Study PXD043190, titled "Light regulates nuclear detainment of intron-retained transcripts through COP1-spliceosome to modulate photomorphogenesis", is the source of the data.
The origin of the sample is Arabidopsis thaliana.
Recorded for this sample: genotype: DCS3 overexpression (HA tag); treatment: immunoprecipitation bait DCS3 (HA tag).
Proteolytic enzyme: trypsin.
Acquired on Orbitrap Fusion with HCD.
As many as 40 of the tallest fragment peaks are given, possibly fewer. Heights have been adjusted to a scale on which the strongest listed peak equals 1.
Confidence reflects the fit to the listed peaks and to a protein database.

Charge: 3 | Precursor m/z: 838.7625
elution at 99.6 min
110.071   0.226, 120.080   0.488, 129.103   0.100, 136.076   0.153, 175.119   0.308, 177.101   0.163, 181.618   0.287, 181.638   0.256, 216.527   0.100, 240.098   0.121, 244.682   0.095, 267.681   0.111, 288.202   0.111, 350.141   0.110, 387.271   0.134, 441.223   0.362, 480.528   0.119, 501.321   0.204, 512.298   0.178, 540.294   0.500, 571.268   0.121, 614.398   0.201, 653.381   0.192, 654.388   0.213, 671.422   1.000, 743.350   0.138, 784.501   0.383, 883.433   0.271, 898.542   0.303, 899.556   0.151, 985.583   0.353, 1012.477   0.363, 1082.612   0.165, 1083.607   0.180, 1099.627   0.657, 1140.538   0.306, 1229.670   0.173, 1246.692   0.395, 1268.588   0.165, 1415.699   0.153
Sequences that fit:
1. GFVHVIDDEQQFNSNLGLNVIR (almost certain, 99%)
Chemical formula: C111H172N32O35
Interpreted peaks: {"y6": 671.422, "y10": 1099.627, "b5": 540.294, "imm(F)": 120.080, "y11": 1246.692, "y7": 784.501, "b9": 1012.477, "b4": 441.223, "y9": 985.583, "y1": 175.119, "b10": 1140.538, "y8": 898.542, "b8": 883.433, "imm(H)": 110.071, "y6-17": 654.388, "y4": 501.321, "y5": 614.398, "b6": 653.381, "y10-17 M+1": 1083.607, "a5": 512.298, "y11-17": 1229.670, "y10-17": 1082.612, "b11": 1268.588, "a2": 177.101, "y3": 387.271, "y2": 288.202}